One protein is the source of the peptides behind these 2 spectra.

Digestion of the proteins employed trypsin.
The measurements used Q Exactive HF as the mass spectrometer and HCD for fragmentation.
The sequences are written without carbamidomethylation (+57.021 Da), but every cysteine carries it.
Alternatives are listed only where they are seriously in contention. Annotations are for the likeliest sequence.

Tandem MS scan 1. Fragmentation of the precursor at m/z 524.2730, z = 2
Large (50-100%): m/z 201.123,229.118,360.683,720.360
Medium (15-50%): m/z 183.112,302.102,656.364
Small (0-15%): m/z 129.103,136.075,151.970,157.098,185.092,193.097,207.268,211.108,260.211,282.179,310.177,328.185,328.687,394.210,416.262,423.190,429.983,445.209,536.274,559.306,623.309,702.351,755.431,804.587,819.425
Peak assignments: y6 at 720.360, b2 at 229.118, a2 at 201.123, y6^2 at 360.683, y6-CH4SO at 656.364, b2-H2O at 211.108, y7 at 819.425, y5 at 623.309, y4 at 536.274, y3 at 423.190, y7-CH4SO at 755.431, b3-H2O at 310.177, int PSIM[Oxidation] at 445.209, int PS at 185.092, y6-CH4SO^2 at 328.687, y1-H2O at 129.103, y5-CH4SO at 559.306, b3 at 328.185, y6-H2O at 702.351, int PS-CO at 157.098
Peptide: EVVPSIM[Oxidation]EK (prob. 99%)

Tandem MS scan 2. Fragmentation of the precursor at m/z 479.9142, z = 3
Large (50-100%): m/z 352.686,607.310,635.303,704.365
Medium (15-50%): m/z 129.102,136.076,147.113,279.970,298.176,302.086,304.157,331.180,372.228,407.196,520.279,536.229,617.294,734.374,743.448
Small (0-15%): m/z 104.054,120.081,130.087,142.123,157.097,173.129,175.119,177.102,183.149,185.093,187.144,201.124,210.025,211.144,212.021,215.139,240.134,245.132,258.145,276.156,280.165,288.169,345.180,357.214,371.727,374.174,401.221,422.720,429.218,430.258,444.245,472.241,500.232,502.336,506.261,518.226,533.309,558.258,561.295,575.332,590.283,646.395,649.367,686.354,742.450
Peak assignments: y6 at 704.365, b5 at 635.303, y6^2 at 352.686, y5 at 607.310, b3 at 407.196, imm(Y) at 136.076, y1-H2O at 129.102, y5^2 at 304.157, int PSI at 298.176, b5-H2O at 617.294, b4 at 536.229, y4 at 520.279, b6 at 734.374, y1 at 147.113, int PS at 185.093, int PSI-H2O at 280.165, y2 at 276.156, b4-H2O at 518.226, y1-NH3 at 130.087, y2-H2O at 258.145, y5-NH3 at 590.283, y6-H2O at 686.354, int PS-CO at 157.097, int KEV at 357.214, int SI at 201.124, int PSIME at 558.258, int DKEV at 472.241, int PSIM at 429.218, int IME at 374.174, int SI-CO at 173.129, imm(M) at 104.054, int IM at 245.132
Peptide: YDKEVVPSIMEK (prob. 99%)

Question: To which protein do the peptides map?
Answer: Large ribosomal subunit protein uL5 (rplE, A0A3S6QMI5, Liquorilactobacillus hordei).

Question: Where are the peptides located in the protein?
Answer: YDKEVVPSIMEK (9-20), EVVPSIMEK (12-20).

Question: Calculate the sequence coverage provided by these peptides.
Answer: Residue count: 12 covered of 180 total (7%).